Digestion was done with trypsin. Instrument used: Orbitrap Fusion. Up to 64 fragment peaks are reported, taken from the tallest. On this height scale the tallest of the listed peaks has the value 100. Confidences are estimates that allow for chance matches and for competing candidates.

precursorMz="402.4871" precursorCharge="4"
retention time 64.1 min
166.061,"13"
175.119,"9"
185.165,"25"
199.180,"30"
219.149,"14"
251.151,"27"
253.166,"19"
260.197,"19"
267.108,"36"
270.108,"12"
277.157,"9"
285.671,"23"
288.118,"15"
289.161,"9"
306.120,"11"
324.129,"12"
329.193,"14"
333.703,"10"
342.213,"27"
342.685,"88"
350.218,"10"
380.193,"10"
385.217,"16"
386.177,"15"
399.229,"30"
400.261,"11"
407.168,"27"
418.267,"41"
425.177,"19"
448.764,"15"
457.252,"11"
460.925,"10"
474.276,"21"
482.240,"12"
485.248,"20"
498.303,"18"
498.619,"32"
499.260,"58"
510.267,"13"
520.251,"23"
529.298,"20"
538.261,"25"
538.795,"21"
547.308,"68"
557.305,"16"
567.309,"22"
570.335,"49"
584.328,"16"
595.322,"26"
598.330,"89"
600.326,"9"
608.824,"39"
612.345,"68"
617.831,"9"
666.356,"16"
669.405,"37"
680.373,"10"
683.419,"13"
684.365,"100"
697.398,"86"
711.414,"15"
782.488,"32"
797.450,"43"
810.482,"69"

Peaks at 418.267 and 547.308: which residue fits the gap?
The two peaks differ by 129.041; this matches glutamate (E), residue mass 129.043.

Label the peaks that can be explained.
684.37: y_6
342.69: y_6++
810.48: b_7
612.35: b_5
547.31: y_5
499.26: int LRDN
797.45: y_7
418.27: y_4
267.11: int HE
782.49: a_7
498.62: y_13+++
399.23: y_7++
199.18: a_2
251.15: int IH
595.32: b_5-NH3
529.30: y_5-H2O
485.25: int RDNV
260.20: y_2
425.18: int HEGT
498.30: b_4
385.22: int LRD
666.36: y_6-H2O
448.76: y_8++
288.12: int EGT
386.18: int RDN
711.41: b_6
683.42: a_6
270.11: int EGT-H2O
324.13: int HEG
306.12: int HEG-H2O
460.93: y_12+++
380.19: int IHE
350.22: int VIH

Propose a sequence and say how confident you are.
LLRDNVVIHEGTLK, high

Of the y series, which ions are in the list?
y2, y4, y5, y6, y7, y8, y12 and y13.